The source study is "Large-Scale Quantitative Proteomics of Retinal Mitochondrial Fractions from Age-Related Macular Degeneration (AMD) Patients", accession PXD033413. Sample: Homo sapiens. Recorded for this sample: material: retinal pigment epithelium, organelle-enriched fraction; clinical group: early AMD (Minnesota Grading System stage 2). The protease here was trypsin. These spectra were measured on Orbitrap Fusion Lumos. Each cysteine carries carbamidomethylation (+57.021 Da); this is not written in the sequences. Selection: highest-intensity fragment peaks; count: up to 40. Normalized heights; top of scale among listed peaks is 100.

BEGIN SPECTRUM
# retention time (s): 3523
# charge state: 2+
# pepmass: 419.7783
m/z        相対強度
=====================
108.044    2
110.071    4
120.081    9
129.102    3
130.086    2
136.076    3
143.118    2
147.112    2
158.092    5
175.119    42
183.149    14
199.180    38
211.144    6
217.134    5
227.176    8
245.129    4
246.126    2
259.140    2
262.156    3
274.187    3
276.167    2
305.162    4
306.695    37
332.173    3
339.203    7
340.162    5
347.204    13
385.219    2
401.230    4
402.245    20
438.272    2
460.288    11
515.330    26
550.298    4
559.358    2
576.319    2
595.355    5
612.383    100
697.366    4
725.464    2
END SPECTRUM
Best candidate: ILPLQVR
How sure: high, 85%
Not ruled out: LLPLQVR (very low, 15%)
These differ only by I and L, which have the same mass.
Calculated mass: 837.5436 Da | Error: -1.9 ppm | Explained intensity: 77% | Neutral mass: 837.542 Da
Assignments for the leading candidate: y1-NH3 (158.092) | y1 (175.119) | int LP-CO (183.149) | a2 (199.180) | int LP (211.144) | b2 (227.176) | y2 (274.187) | y5 2+ (306.695) | int PLQ (339.203) | y3-NH3 (385.219) | y3 (402.245) | int PLQV (438.272) | y4 (515.330) | y5-NH3 (595.355) | y5 (612.383) | y6 (725.464)
Probably mixed in: TTHPLFVIATR (3+), giving y2 (276.167) | b3 (340.162) | y3 (347.204) | y4 (460.288) | b5 (550.298) | y5 (559.358) | b6 (697.366)